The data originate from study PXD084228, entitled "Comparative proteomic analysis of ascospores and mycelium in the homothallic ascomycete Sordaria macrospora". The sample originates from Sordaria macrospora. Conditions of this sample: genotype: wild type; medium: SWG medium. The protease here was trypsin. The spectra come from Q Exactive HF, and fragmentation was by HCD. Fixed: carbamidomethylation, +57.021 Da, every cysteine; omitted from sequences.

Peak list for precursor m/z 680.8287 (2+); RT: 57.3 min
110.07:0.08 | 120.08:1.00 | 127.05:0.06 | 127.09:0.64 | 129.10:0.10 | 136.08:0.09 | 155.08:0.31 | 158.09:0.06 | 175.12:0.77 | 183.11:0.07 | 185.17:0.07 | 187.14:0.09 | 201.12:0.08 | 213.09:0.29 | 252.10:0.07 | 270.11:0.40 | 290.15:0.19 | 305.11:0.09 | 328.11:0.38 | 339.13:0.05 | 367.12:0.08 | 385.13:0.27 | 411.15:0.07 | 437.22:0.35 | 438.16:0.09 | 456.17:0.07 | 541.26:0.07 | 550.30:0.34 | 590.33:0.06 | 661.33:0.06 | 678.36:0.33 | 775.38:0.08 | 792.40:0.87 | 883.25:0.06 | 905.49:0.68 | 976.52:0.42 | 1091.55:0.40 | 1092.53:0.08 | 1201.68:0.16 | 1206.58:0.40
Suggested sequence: GPDDALNQLFDR (prob. 0.99)
Elemental formula: C58H89N17O21; Mass error: +0.7 ppm; Intensity explained: 87%; Protein match: Defective in cullin neddylation protein (SMACR_02077, A0A8S8ZXG9); Protein positions: 148-159; Neutral mass: 1359.643 Da
Fragment annotation: y1 +R = 175.12, y2 +D = 290.15, y3 +F = 437.22, y4 +L = 550.30, y5 +Q = 678.36, y6 +N = 792.40, y7 +L = 905.49, y8 +A = 976.52, y9 +D = 1091.55, y10 +D = 1206.58, b2 +GP = 155.08, b3 +D = 270.11, b4 +D = 385.13, b5 +A = 456.17, y1-NH3 = 158.09, y5-NH3 = 661.33, y6-NH3 = 775.38, b3-H2O = 252.10, b4-H2O = 367.12, b5-H2O = 438.16, a2 = 127.09, internal PD = 213.09, internal PDD = 328.11, immonium F = 120.08